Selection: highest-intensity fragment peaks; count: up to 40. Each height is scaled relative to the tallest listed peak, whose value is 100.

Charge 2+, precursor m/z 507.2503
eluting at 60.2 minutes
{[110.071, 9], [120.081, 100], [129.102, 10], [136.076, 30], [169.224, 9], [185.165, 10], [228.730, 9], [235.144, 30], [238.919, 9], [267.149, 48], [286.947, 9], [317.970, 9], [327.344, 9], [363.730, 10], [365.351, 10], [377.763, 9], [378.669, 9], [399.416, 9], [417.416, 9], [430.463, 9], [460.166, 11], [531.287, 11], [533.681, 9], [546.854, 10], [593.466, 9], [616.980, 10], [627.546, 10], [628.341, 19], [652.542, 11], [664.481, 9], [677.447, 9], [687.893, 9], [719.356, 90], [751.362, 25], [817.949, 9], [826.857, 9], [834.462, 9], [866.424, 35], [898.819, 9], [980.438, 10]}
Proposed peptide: FFSDEQLK (85%)
Modifications: none | Chemical formula: C47H68N10O15 | Calculated mass: 1012.4866 Da | Precursor mass error: -0.5 ppm | Matched intensity: 43% | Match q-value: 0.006 | Protein match: D-ribulose kinase (CHLRE_02g098150v5, A8I252) | Protein positions: 340-347 | Organism: Chlamydomonas reinhardtii | Measured neutral mass: 1012.486 Da | Residues whose order the peaks leave open: S3-K8
Peaks accounted for:
ion	m/z
y6	719.36
y7	866.42
y1-18	129.10
a2	267.15
internal SDEQ	460.17
imm F	120.08

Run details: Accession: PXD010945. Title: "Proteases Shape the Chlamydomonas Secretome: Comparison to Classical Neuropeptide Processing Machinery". The sample was obtained from Chlamydomonas reinhardtii. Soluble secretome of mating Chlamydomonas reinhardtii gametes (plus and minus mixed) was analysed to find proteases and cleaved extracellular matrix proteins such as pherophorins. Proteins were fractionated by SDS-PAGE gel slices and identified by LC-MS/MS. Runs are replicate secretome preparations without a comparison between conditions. Experimental condition: material: soluble secretome of mating gametes; extract: SDS-PAGE gel slice, tryptic digest. The digestion used trypsin. The instrument used was Orbitrap Fusion.